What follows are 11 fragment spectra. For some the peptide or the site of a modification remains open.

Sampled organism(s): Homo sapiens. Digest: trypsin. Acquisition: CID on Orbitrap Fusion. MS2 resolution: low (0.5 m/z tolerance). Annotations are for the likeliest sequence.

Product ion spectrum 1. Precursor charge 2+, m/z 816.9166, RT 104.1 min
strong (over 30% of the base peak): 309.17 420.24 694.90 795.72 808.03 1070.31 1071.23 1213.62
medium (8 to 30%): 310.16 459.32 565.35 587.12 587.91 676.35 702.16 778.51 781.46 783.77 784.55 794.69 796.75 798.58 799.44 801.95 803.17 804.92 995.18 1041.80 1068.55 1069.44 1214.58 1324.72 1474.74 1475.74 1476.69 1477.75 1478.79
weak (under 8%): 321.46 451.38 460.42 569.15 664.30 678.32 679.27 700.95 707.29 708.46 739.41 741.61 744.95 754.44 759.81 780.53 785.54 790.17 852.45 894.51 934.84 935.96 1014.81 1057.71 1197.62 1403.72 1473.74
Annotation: 565.35 -> y4; 781.46 -> y6 +SE; 894.51 -> y7 +I; 1057.71 -> y8 +Y; 1213.62 -> y10 +GV; 420.24 -> b1 +(tmtpro)-N(deam); 739.41 -> b4 +GVY; 852.45 -> b5 +I; 1068.55 -> b7 +SE; 1197.62 -> b8 +E; 676.35 -> y5-H2O; 459.32 -> b2-H2O; 808.03 -> precursor-H2O++; 1214.58 -> y10 M+1
Peptide call: (tmtpro)-N(deam)GVYISEENFR, secure
From protein: Kinesin-like protein KIF11 (KIF11, P52732) | Protein's organism: Homo sapiens | Residues the ladder does not order: G2-V3, S6-E7, N9-R11

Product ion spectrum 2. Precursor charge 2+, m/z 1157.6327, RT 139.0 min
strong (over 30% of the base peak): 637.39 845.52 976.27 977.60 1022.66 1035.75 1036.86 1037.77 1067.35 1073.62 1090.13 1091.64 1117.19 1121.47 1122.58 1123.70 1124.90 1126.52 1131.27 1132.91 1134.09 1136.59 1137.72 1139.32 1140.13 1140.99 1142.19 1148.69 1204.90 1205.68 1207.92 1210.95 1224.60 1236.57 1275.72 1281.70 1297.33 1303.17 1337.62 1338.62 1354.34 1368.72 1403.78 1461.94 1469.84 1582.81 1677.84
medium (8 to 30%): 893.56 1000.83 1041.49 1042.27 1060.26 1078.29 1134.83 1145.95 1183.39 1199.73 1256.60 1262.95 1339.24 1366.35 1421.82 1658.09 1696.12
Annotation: 637.39 -> y2 +WK(tmtpro); 893.56 -> y5 +ANA; 1022.66 -> y6 +E; 1123.70 -> y7 +T; 1224.60 -> y8 +T; 1281.70 -> y9 +G; 1368.72 -> y10 +S; 1469.84 -> y11 +T; 1582.81 -> y12 +L; 1696.12 -> y13 +L; 845.52 -> b4; 1421.82 -> b10; 1677.84 -> b13 +ANA; 1148.69 -> precursor-H2O++
Peptide call: (tmtpro)-QWLLTSGTTEANAWK(tmtpro), secure
From protein: Streptavidin (P22629) | Protein's organism: Streptomyces avidinii | Residues the ladder does not order: Q1-W2, A11-A13, W14-K15

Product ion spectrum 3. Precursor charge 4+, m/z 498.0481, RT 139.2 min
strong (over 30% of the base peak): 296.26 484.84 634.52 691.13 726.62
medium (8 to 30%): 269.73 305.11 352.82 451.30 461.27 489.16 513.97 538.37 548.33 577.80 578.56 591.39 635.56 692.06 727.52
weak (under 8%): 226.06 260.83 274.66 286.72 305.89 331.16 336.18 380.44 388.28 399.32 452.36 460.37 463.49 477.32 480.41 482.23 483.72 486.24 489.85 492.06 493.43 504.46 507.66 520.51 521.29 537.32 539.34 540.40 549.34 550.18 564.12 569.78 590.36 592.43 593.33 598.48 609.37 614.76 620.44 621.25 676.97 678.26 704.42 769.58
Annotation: 451.30 -> y1 +K(tmtpro); 538.37 -> y2 +S; 269.73 -> y2++; 609.37 -> y3 +A; 305.11 -> y3++; 590.36 -> b3 +(tmtpro)-N(deam)GL; 577.80 -> b8++; 634.52 -> b9++ +L; 691.13 -> b10++ +L; 726.62 -> b11++ +A; 591.39 -> y3-H2O; 452.36 -> y1 M+1; 539.34 -> y2 M+1
Peptide call: (tmtpro)-N(deam)GLWGHALLLASK(tmtpro), secure
From protein: Protein transport protein Sec16A (SEC16A, O15027) | Protein's organism: Homo sapiens | Residues the ladder does not order: N1-L3, W4-L8

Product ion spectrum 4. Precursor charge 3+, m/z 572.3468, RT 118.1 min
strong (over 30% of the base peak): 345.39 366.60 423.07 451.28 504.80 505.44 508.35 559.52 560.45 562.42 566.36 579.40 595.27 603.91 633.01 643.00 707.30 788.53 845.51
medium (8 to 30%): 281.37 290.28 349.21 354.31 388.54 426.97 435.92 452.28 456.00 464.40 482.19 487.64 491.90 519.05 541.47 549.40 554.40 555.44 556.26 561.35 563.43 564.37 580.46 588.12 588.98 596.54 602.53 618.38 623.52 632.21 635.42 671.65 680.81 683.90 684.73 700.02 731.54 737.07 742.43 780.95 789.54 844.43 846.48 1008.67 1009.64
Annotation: 451.28 -> y1 +K(tmtpro); 508.35 -> y2 +G; 595.27 -> y3 +S; 742.43 -> y4 +F; 435.92 -> y5++ +Q; 731.54 -> b4; 844.43 -> b5 +L; 423.07 -> b5++; 560.45 -> b7++ +QF; 603.91 -> b8++ +S; 623.52 -> b9-H2O++; 566.36 -> precursor-H2O+++; 452.28 -> y1 M+1
Peptide call: (tmtpro)-INQALQFSGK(tmtpro) as its M+1 isotope, secure
From protein: Unconventional myosin-Vc (MYO5C, Q9NQX4) | Protein's organism: Homo sapiens | Residues the ladder does not order: I1-A4

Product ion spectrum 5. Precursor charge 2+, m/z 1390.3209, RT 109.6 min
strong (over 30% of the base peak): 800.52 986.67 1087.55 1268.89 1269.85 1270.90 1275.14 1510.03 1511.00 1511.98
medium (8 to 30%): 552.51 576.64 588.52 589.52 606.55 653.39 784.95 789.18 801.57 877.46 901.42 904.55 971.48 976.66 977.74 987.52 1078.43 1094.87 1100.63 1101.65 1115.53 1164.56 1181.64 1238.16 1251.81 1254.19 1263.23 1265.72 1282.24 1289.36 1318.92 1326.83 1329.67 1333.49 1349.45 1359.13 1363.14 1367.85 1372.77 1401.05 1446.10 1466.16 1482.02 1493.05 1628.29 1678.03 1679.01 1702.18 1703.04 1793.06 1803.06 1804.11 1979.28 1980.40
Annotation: 552.51 -> y2 +TK(tmtpro); 653.39 -> y3 +T; 800.52 -> y4 +F; 986.67 -> y6 +SV; 1101.65 -> y7 +N(deam); 1269.85 -> y9 +PA; 1702.18 -> y10 +K(tmtpro); 1803.06 -> y11 +T; 1087.55 -> y15++; 606.55 -> b3 +(tmtpro)-LST; 976.66 -> b7; 1510.03 -> b9 +TK(tmtpro); 1678.03 -> b11 +PA; 1793.06 -> b12 +N(deam); 1979.28 -> b14 +SV; 1251.81 -> y9-H2O; 1078.43 -> y15-H2O++; 588.52 -> b3-H2O; 1493.05 -> b9-NH3; 1482.02 -> a9; 801.57 -> y4 M+1; 987.52 -> y6 M+1; 1270.90 -> y9 M+1; 1679.01 -> b11 M+1; 1703.04 -> y10 M+1; 1804.11 -> y11 M+1
Peptide call: (tmtpro)-LSTPSSVTK(tmtpro)PAN(deam)SVFTTK(tmtpro) as its M+1 isotope, probable
From protein: Zinc finger CCCH-type antiviral protein 1 (ZC3HAV1, Q7Z2W4) | Protein's organism: Homo sapiens | Residues the ladder does not order: L1-T3, P4-V7, P10-A11, S13-V14, T17-K18

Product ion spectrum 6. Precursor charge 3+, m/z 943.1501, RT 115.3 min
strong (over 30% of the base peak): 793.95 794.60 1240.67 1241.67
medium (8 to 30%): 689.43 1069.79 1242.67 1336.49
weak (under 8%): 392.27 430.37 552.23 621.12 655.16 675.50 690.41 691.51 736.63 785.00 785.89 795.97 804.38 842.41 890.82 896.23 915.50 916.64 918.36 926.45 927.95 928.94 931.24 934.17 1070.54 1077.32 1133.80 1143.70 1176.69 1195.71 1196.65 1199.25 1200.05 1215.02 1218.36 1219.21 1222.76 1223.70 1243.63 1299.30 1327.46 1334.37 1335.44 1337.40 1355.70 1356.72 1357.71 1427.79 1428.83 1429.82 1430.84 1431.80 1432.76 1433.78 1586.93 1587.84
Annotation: 430.37 -> y4; 689.43 -> y7 +GAM; 804.38 -> y8 +D; 1240.67 -> y12; 621.12 -> y12++; 1355.70 -> y13 +D; 1218.36 -> y19++; 392.27 -> b1 +(tmtpro)-S; 655.16 -> b6++; 736.63 -> b7++ +Y; 1586.93 -> b8 +D; 793.95 -> b8++; 1069.79 -> b13++; 1133.80 -> b15++ +GA; 1199.25 -> b16++ +M; 915.50 -> y9-H2O; 690.41 -> y7 M+1; 916.64 -> y9-H2O M+1; 1241.67 -> y12 M+1; 1356.72 -> y13 M+1; 1587.84 -> b8 M+1
Peptide call: (tmtpro)-SPWSNK(tmtpro)YDPPLEDGAMPSAR as its M+1 isotope, favoured; or (tmtpro)-SPWSN(deam)K(tmtpro)YDPPLEDGAMPSAR, outside chance
From protein: F-actin-capping protein subunit beta (CAPZB, P47756) | Protein's organism: Homo sapiens

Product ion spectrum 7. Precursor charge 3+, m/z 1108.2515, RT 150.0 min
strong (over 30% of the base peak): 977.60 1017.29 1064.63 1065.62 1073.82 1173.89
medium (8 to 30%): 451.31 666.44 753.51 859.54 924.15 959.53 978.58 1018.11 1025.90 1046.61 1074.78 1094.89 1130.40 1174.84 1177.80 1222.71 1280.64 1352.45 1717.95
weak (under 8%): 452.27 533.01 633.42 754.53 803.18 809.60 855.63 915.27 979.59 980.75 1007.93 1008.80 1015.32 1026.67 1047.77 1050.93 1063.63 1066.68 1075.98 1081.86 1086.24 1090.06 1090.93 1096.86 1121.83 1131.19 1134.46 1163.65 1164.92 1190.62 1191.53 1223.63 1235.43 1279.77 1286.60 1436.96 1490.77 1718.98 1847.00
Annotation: 451.31 -> y1 +K(tmtpro); 809.60 -> y4 +DN(deam)Q; 977.60 -> y6 +PA; 1064.63 -> y7 +S; 533.01 -> y7++; 1177.80 -> y8 +I; 666.44 -> b3 +(tmtpro)-FTL; 753.51 -> b4 +S; 1222.71 -> b8; 1279.77 -> b9 +G; 803.18 -> b12++ +PLD; 1717.95 -> b13 +I; 859.54 -> b13++; 1847.00 -> b14 +E; 924.15 -> b14++; 1017.29 -> b15++ +W; 1073.82 -> b16++ +L; 1130.40 -> b17++ +I; 1173.89 -> b18++ +S; 959.53 -> y6-H2O; 1046.61 -> y7-H2O; 1163.65 -> y18-H2O++; 754.53 -> b4 M+1; 978.58 -> y6 M+1; 1047.77 -> y7-H2O M+1; 1065.62 -> y7 M+1; 1223.63 -> b8 M+1
Peptide call: (tmtpro)-FTLSPEDQGPLDIEWLISPADN(deam)QK(tmtpro), favoured; or (tmtpro)-FTLSPEDQGPLDIEWLISPADNQ(deam)K(tmtpro), outside chance
The doubt is over which residue is modified.
From protein: Coxsackievirus and adenovirus receptor (CXADR, P78310) | Protein's organism: Homo sapiens

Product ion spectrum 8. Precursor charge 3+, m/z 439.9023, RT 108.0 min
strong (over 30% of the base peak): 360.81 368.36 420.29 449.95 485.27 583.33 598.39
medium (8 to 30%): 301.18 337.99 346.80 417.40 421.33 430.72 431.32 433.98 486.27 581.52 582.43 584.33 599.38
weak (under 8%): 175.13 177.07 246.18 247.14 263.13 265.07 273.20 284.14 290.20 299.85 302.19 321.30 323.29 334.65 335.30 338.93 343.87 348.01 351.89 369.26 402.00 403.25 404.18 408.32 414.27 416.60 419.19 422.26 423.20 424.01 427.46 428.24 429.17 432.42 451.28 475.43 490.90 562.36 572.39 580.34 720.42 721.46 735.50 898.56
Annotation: 175.13 -> y1 +R; 485.27 -> y3 +FY; 598.39 -> y4 +I; 299.85 -> y4++; 735.50 -> y5 +H; 368.36 -> y5++; 449.95 -> y6++ +Y; 420.29 -> b1 +(tmtpro)-N(deam); 583.33 -> b2 +Y; 720.42 -> b3 +H; 360.81 -> b3++; 417.40 -> b4++ +I; 490.90 -> b5++ +F; 572.39 -> b6++ +Y; 433.98 -> precursor-H2O+++; 421.33 -> b1 M+1; 486.27 -> y3 M+1; 584.33 -> b2 M+1; 599.38 -> y4 M+1; 721.46 -> b3 M+1
Peptide call: (tmtpro)-N(deam)YHIFYR, secure
From protein: Unconventional myosin-VI (MYO6, Q9UM54) | Protein's organism: Homo sapiens | Residues the ladder does not order: none

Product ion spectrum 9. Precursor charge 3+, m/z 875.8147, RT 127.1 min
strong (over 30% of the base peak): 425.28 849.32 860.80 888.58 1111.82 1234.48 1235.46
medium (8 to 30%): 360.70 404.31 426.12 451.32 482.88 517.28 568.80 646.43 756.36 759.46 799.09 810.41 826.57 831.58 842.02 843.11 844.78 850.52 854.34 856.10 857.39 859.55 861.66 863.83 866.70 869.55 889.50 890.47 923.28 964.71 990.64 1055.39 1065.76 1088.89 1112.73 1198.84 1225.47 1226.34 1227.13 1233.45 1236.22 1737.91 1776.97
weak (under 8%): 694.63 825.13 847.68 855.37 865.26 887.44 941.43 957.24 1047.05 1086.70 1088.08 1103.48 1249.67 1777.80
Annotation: 451.32 -> y1 +K(tmtpro); 360.70 -> y3++ +LR; 425.28 -> y4++ +E; 964.71 -> y5 +N(deam); 482.88 -> y5++; 1065.76 -> y6 +T; 568.80 -> y7++ +A; 1737.91 -> y12; 869.55 -> y12++; 990.64 -> y14++ +LE; 1055.39 -> y15++ +E; 1111.82 -> y16++ +L; 404.31 -> b1 +(tmtpro)-V; 517.28 -> b2 +L; 646.43 -> b3 +E; 759.46 -> b4 +L; 888.58 -> b5 +E; 1776.97 -> b13; 1088.08 -> b16++ +ELR; 831.58 -> b12++ or y4-H2O; 889.50 -> b5 M+1; 1777.80 -> b13 M+1
Peptide call: (tmtpro)-VLELEPNNFEATN(deam)ELRK(tmtpro), secure
From protein: RNA polymerase II-associated protein 3 (RPAP3, Q9H6T3) | Protein's organism: Homo sapiens | Residues the ladder does not order: P6-E10, L15-R16

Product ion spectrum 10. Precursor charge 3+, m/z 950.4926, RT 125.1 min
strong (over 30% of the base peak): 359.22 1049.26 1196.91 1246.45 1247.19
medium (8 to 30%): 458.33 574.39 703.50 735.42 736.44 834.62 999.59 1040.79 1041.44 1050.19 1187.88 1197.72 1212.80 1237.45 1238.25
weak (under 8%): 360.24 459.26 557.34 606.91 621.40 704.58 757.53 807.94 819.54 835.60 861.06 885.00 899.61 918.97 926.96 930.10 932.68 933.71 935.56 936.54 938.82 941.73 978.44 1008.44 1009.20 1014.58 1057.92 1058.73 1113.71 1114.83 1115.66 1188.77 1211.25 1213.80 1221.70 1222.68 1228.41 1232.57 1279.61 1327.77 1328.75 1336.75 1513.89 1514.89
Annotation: 359.22 -> y3 +PSR; 458.33 -> y4 +V; 621.40 -> y5 +Y; 735.42 -> y6 +N; 935.56 -> y8 +TV; 1221.70 -> y11 +GTQ; 1336.75 -> y12 +D; 819.54 -> y15++ +DN(deam)A; 574.39 -> b3 +(tmtpro)-GLV; 703.50 -> b4 +E; 899.61 -> b6 +PV; 1014.58 -> b7 +D; 1113.71 -> b8 +V; 1212.80 -> b9 +V; 1327.77 -> b10 +D; 1513.89 -> b12 +N(deam)A; 757.53 -> b12++; 1196.91 -> b20++; 1246.45 -> b21++ +V; 885.00 -> b15-H2O++; 999.59 -> b17-H2O++; 1049.26 -> b18-H2O++; 1237.45 -> b21-H2O++; 834.62 -> y7 or b14-H2O++; 1187.88 -> b20-H2O++ or y22++; 360.24 -> y3 M+1; 459.26 -> y4 M+1; 736.44 -> y6 M+1; 936.54 -> y8 M+1; 1213.80 -> b9 M+1; 1328.75 -> b10 M+1; 1514.89 -> b12 M+1
Peptide call: (tmtpro)-GLVEPVDVVDN(deam)ADGTQTVNYVPSR, probable
From protein: Filamin-A (FLNA, P21333) | Protein's organism: Homo sapiens | Residues the ladder does not order: G1-V3, P5-V6, N11-A12, G14-Q16, T17-V18, P22-R24

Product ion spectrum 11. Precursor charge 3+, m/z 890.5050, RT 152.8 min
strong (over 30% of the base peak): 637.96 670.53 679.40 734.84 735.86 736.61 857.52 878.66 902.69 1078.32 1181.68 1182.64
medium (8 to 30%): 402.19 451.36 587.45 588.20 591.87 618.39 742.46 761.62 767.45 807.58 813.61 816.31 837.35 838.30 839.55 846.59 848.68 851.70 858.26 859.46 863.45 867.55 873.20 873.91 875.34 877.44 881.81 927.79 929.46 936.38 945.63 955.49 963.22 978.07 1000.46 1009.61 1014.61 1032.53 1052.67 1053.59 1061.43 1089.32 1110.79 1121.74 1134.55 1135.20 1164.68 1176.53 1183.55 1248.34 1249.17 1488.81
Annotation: 402.19 -> y3 +NLR; 742.46 -> y6 +NLI; 813.61 -> y7 +A; 1181.68 -> y11; 978.07 -> y18++; 618.39 -> b3 +(tmtpro)-LSL; 945.63 -> b6 +PDN(deam); 637.96 -> b9++ +DLT; 1488.81 -> b11 +TL; 929.46 -> b15++; 1078.32 -> b18++ +ANL; 1134.55 -> b19++ +I; 1248.34 -> b21++ +NL; 735.86 -> b11-H2O++; 955.49 -> b16-H2O++; 1182.64 -> b20-H2O++; 1032.53 -> a7; 863.45 -> y16++ or b14-H2O++
Peptide call: (tmtpro)-LSLPDN(deam)DLTTLPASIANLINLR, favoured